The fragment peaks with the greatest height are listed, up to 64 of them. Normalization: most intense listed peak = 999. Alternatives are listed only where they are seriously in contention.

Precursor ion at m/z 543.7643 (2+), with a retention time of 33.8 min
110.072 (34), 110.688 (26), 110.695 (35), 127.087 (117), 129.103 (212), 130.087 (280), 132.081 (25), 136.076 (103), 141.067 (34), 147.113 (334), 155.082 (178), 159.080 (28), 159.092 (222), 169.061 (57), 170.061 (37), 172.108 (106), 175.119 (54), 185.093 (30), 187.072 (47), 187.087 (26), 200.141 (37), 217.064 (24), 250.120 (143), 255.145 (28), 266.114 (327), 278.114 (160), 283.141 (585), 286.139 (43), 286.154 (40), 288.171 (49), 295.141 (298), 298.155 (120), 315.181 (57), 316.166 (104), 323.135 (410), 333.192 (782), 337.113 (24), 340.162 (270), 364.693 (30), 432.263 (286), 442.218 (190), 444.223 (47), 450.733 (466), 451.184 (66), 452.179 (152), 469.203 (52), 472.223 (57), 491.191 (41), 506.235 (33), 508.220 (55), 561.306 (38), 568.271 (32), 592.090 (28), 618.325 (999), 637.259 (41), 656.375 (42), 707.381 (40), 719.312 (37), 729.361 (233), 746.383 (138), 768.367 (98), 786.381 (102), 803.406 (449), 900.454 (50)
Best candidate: EGPGQGEVWK
Chance of being right: 0.99
Other candidates: none
PTMs: none
Theoretical neutral mass: 1085.5142 Da
Mass error: -0.1 ppm
Intensity explained: 80%
Precursor neutral mass: 1085.514 Da
Assigned peaks: 127.087 is int GP-CO, 129.103 is y1-H2O, 130.087 is y1-NH3, 147.113 is y1, 155.082 is int GP, 159.092 is W immonium, 169.061 is b2-H2O, 187.072 is b2, 266.114 is b3-H2O, 283.141 is int PGQ, 286.139 is int GEV, 286.154 is int VW, 315.181 is y2-H2O, 316.166 is y2-NH3, 323.135 is b4-H2O, 333.192 is y2, 340.162 is int GPGQ, 364.693 is y6-H2O 2+, 432.263 is y3, 442.218 is y8-NH3 2+, 450.733 is y8 2+, 452.179 is b5-NH3, 469.203 is b5, 472.223 is int GEVW, 508.220 is b6-H2O, 561.306 is y4, 568.271 is int PGQGEV, 618.325 is y5, 637.259 is b7-H2O, 729.361 is y6-NH3, 746.383 is y6, 786.381 is y7-NH3, 803.406 is y7, 900.454 is y8

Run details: The specimen is from Homo sapiens. How were the ions fragmented? By HCD.